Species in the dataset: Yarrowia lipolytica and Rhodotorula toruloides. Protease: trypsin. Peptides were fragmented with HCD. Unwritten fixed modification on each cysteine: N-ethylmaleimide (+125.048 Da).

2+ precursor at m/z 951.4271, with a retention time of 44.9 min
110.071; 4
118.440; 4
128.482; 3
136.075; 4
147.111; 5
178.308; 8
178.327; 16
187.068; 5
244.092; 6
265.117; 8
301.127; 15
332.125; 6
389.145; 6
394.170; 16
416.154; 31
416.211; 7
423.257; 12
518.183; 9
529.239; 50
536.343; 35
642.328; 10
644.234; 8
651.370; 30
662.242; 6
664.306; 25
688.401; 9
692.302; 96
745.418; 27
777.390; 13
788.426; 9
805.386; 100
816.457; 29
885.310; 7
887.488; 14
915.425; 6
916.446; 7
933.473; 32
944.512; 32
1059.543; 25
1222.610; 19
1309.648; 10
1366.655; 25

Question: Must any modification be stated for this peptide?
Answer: Modifications to report: none.

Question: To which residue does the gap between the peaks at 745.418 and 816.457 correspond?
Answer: Here the gap is 71.039, a match for alanine (A) with its residue mass of 71.037.

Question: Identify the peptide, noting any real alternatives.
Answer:
- EYGGEGSYDGAAGGGSGGILK (prob. 99%)

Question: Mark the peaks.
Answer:
immonium Y: 136.075
y1: 147.111
internal GGE: 244.092
a2: 265.117
b3-H2O: 332.125
b4-H2O: 389.145
b5-H2O: 518.183
b7-H2O: 662.242
y8: 688.401
y9: 745.418
y19++: 805.386
y10: 816.457
y11: 887.488
y12: 944.512
y13: 1059.543
y14: 1222.610
y15: 1309.648
y16: 1366.655